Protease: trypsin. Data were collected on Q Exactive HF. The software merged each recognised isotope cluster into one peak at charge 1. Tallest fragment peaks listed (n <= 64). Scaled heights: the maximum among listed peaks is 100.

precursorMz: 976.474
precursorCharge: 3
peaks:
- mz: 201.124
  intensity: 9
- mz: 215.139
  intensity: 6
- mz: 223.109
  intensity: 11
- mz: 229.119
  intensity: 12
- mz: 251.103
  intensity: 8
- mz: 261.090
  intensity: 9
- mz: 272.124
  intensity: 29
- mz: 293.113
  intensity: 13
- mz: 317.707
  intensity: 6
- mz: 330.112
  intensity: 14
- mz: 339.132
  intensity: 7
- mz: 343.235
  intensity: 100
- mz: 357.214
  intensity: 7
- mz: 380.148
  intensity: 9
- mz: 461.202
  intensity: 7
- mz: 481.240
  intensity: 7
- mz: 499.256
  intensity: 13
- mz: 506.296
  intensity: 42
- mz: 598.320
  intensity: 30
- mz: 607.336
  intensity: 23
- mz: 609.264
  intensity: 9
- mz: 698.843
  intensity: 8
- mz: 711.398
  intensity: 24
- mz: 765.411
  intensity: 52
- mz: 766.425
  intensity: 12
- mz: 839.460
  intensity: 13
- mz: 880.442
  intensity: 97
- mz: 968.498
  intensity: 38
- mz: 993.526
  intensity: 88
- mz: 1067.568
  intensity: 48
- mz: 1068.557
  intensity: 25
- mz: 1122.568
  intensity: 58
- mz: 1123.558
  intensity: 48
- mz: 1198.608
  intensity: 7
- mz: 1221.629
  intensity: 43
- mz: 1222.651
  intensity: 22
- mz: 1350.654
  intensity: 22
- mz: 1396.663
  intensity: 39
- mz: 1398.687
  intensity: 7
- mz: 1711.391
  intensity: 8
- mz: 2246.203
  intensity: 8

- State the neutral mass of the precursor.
  The calculation (m/z − 1.00728) × 3 returns 2926.400 Da.

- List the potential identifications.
  VGDIGGVIQEVMESYEVEIDGTTYPVK - 99%

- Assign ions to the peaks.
  343.24 (y3) | 880.44 (y8) | 993.53 (y9) | 1122.57 (y10) | 765.41 (y7) | 1067.57 (b11) | 1221.63 (y11) | 506.30 (y4) | 1396.66 (b14-H2O) | 968.50 (b10) | 598.32 (b7) | 272.12 (b3) | 711.40 (b8) | 607.34 (y5) | 1350.65 (y12) | 293.11 (int(YE)) | 839.46 (b9) | 499.26 (b6) | 229.12 (int(DI)) | 223.11 (int(SY-CO)) | 261.09 (int(ME)) | 201.12 (int(DI-CO)) | 251.10 (int(SY)) | 1198.61 (b12) | 481.24 (b6-H2O)

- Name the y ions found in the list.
  y3, y4, y5, y7, y8, y9, y10, y11 and y12.

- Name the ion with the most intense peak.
  m/z 343.235 is y3: the last 3 residues (PVK), charge 1+.

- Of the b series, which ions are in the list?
  b3, b6, b7, b8, b9, b10, b11 and b12.